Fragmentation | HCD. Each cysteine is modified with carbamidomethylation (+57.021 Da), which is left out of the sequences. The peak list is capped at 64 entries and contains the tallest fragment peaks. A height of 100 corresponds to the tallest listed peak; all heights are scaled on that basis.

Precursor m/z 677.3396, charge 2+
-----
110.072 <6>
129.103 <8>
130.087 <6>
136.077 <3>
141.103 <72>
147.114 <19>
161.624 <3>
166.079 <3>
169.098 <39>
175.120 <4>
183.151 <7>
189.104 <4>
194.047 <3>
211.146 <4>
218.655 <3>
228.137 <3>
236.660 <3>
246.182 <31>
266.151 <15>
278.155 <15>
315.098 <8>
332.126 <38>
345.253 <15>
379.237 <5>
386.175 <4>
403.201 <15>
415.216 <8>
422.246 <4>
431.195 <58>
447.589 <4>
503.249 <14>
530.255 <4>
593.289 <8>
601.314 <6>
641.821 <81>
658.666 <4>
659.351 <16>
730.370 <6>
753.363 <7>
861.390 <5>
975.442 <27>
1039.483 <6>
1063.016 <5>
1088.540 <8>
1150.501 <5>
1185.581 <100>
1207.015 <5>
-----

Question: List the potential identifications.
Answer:
1. APPINMESVHMK (99%)

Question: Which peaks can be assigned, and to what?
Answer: {"1185.581": "y10", "641.821": "y11^2", "141.103": "a2", "169.098": "b2", "975.442": "y8", "147.114": "y1", "266.151": "b3", "278.155": "y2", "129.103": "y1-H2O", "415.216": "y3", "593.289": "y10^2", "1088.540": "y9", "183.151": "int(PI-CO)", "753.363": "b7", "601.314": "y5", "130.087": "y1-NH3", "110.072": "immonium H", "379.237": "b4", "861.390": "y7", "211.146": "int(PI)", "530.255": "b10-NH3^2", "228.137": "int(IN)"}

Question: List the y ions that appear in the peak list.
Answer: y1, y2, y3, y5, y7, y8, y9, y10 and y11.

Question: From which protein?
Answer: Coatomer subunit delta (ARCN1, P48444), residues 266 to 277.